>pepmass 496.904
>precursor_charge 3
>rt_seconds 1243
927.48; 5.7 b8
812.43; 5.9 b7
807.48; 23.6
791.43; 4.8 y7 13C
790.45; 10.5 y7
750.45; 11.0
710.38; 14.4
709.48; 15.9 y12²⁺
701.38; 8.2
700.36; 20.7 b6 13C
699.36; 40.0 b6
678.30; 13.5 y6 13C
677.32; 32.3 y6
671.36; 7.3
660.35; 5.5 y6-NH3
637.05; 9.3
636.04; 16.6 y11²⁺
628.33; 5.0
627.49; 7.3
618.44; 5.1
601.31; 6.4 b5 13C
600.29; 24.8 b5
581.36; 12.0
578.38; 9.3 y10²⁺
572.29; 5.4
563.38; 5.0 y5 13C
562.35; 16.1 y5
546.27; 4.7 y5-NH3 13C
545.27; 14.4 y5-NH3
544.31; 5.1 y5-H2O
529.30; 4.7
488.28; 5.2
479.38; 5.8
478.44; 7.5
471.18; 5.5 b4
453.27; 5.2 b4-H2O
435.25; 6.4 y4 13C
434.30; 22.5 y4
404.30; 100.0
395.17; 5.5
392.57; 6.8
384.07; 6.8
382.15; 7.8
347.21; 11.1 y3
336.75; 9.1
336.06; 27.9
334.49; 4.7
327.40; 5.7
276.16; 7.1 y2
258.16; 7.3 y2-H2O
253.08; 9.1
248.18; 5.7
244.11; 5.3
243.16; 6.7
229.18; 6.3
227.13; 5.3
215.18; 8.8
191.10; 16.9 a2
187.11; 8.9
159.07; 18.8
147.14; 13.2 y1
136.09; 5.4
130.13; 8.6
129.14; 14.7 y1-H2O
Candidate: AFDHQ[+0.9840]VLDQSAEK
Probability: 0.99
Next best: none in contention
Modified residues: deamidation on Q5
Chemical formula: C64H97N17O24
Calculated mass: 1487.6892 Da
Share of listed intensity explained: 48%
From protein: Small ribosomal subunit protein uS10 (rpsJ, B8I7X8)
Residues: 13-25
Residues whose order the peaks leave open: none

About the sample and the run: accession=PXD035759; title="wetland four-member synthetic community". Proteolytic enzyme: trypsin. How were the spectra acquired? On LTQ Orbitrap Elite, using HCD. The fragment scans are low resolution (about ±0.5 m/z).